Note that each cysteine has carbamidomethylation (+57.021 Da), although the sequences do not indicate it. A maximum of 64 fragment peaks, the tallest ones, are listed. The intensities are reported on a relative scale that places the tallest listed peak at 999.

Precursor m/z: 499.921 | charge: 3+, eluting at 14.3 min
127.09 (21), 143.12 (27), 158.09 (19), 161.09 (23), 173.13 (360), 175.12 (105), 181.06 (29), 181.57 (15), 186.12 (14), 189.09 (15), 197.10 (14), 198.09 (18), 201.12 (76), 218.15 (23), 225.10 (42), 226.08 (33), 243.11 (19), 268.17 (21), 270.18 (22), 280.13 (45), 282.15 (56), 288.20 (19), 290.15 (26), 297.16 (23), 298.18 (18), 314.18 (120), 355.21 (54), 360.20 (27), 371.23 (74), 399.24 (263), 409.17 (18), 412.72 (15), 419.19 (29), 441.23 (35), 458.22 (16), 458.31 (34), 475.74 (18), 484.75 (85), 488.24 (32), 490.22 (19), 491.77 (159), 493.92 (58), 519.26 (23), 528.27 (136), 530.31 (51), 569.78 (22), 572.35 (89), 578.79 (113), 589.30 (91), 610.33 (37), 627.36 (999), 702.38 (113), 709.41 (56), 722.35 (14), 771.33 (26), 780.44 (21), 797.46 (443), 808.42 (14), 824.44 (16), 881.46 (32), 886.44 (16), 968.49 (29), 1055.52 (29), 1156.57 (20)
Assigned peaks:
| m/z | ion |
|---|---|
| 143.12 | immonium K(ac) |
| 158.09 | y1-NH3 |
| 175.12 | y1 |
| 225.10 | b2-H2O |
| 226.08 | b2-NH3 |
| 243.11 | b2 |
| 288.20 | y2 |
| 314.18 | a3 |
| 355.21 | y5²⁺ |
| 412.72 | y6²⁺ |
| 441.23 | y7²⁺ |
| 458.31 | y3 |
| 475.74 | y8-H2O²⁺ |
| 484.75 | y8²⁺ |
| 493.92 | precursor-H2O³⁺ |
| 519.26 | y9-H2O²⁺ |
| 528.27 | y9²⁺ |
| 569.78 | y10-H2O²⁺ |
| 572.35 | y4 |
| 578.79 | y10²⁺ |
| 709.41 | y5 |
| 771.33 | b8-H2O |
| 824.44 | y6 |
| 881.46 | y7 |
| 968.49 | y8 |
| 1055.52 | y9 |
| 1156.57 | y10 |
Peptide call: QNVTSSGDHNK(ac)LR (confident, 99%)
Mods: acetylation on K11
Molecular formula: C60H100N22O23
Monoisotopic mass: 1496.7332 Da
Share of listed intensity explained: 28%
Protein's organism: Saccharomyces cerevisiae
Neutral mass: 1496.741 Da
Stretches of unproven order: Q1-N2

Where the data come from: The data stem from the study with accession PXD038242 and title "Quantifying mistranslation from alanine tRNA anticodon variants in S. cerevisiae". Organism of origin: Saccharomyces cerevisiae. Sample conditions: material: cells; medium: medium lacking leucine and uracil. The peptides result from digestion with trypsin. Run on Orbitrap Eclipse, fragmented with HCD.